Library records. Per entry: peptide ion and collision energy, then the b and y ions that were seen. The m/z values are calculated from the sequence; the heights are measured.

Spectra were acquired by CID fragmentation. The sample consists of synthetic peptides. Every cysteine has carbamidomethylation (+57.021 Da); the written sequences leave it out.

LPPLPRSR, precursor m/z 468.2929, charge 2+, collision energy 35
1. 822.494/2 = y7
2. 761.467/3 = b7
3. 725.442/47 = y6
4. 674.435/10 = b6
5. 628.389/9 = y5
6. 515.305/13 = y4
7. 421.281/4 = b4
8. 418.252/2 = y3
9. 411.751/100 = y7++
10. 381.237/2 = b7++
11. 363.224/23 = y6++
12. 337.721/1 = b6++
13. 314.698/2 = y5++
14. 308.197/3 = b3
15. 262.151/5 = y2
16. 258.156/2 = y4++
17. 211.144/8 = b2
18. 175.119/2 = y1

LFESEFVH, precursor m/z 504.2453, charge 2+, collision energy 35
1. 894.399/7 = y7
2. 852.414/2 = b7
3. 747.331/100 = y6
4. 618.288/30 = y5
5. 606.277/3 = b5
6. 531.256/5 = y4
7. 477.234/4 = b4
8. 447.703/8 = y7++
9. 402.214/7 = y3
10. 390.202/11 = b3
11. 374.169/5 = y6++
12. 261.160/37 = b2
13. 255.145/1 = y2
14. 156.077/2 = y1

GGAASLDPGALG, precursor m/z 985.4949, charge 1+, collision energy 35
1. 910.463/100 = b11
2. 800.415/2 = y9
3. 797.379/51 = b10
4. 729.378/3 = y8
5. 726.342/5 = b9
6. 642.346/2 = y7
7. 572.267/7 = b7
8. 529.262/8 = y6
9. 414.235/36 = y5

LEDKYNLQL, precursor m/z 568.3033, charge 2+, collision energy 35
1. 1022.515/2 = y8
2. 1004.505/6 = b8
3. 893.473/24 = y7
4. 876.446/28 = b7
5. 778.446/2 = y6
6. 763.362/10 = b6
7. 650.351/3 = y5
8. 649.319/3 = b5
9. 511.761/1 = y8++
10. 502.756/100 = b8++
11. 487.287/3 = y4
12. 486.256/13 = b4
13. 447.240/15 = y7++
14. 438.727/7 = b7++
15. 373.245/5 = y3
16. 358.161/3 = b3
17. 260.160/7 = y2
18. 243.134/19 = b2

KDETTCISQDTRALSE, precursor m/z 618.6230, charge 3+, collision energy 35
1. 1006.480/1 = y9
2. 935.414/2 = b8
3. 919.448/1 = y8
4. 863.383/6 = y15++
5. 853.904/40 = b15++
6. 848.382/3 = b7
7. 810.388/100 = b14++
8. 805.870/4 = y14++
9. 791.389/9 = y7
10. 753.846/12 = b13++
11. 741.349/3 = y13++
12. 735.298/3 = b6
13. 718.328/7 = b12++
14. 690.825/2 = y12++
15. 676.362/3 = y6
16. 640.277/3 = b11++
17. 589.753/4 = b10++
18. 575.315/3 = y5
19. 560.286/2 = y10++
20. 532.240/3 = b9++
21. 503.744/5 = y9++
22. 474.219/2 = b4
23. 468.211/3 = b8++
24. 460.228/1 = y8++
25. 424.695/1 = b7++
26. 419.214/3 = y4
27. 348.177/1 = y3
28. 235.092/11 = y2

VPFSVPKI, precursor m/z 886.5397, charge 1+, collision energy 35
1. 787.471/14 = y7
2. 755.445/74 = b7
3. 690.419/16 = y6
4. 627.350/6 = b6
5. 543.350/23 = y5
6. 530.297/100 = b5
7. 456.318/6 = y4
8. 431.229/32 = b4
9. 357.250/71 = y3
10. 344.197/9 = b3
11. 260.197/3 = y2

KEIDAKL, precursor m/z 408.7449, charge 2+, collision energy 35
1. 688.388/43 = y6
2. 685.388/26 = b6
3. 559.345/25 = y5
4. 557.293/32 = b5
5. 486.256/100 = b4
6. 446.261/7 = y4
7. 371.229/11 = b3
8. 344.697/6 = y6++
9. 343.198/18 = b6++
10. 331.234/98 = y3
11. 280.176/1 = y5++
12. 260.197/6 = y2
13. 258.145/5 = b2
14. 132.102/8 = y1

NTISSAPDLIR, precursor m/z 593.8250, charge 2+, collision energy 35
1. 1012.531/2 = b10
2. 971.552/29 = y9
3. 899.447/1 = b9
4. 858.468/100 = y8
5. 771.436/27 = y7
6. 684.404/21 = y6
7. 613.367/51 = y5
8. 574.283/12 = b6
9. 536.803/4 = y10++
10. 516.314/2 = y4
11. 503.246/2 = b5
12. 486.280/8 = y9++
13. 429.738/2 = y8++
14. 416.214/9 = b4
15. 401.287/2 = y3
16. 329.182/19 = b3
17. 288.203/2 = y2
18. 216.098/11 = b2

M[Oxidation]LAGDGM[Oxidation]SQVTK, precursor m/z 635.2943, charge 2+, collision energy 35
1. 1123.476/15 = b11
2. 1122.546/6 = y11
3. 1022.428/15 = b10
4. 1009.462/80 = y10
5. 938.425/100 = y9
6. 923.360/4 = b9
7. 881.403/15 = y8
8. 795.301/3 = b8
9. 766.376/32 = y7
10. 709.355/4 = y6
11. 708.269/4 = b7
12. 562.320/14 = y5
13. 561.234/6 = b6
14. 505.235/20 = y10++
15. 504.212/21 = b5
16. 475.287/4 = y4
17. 469.716/4 = y9++
18. 389.185/3 = b4
19. 383.692/1 = y7++
20. 347.229/10 = y3
21. 332.164/32 = b3
22. 261.127/34 = b2
23. 248.160/10 = y2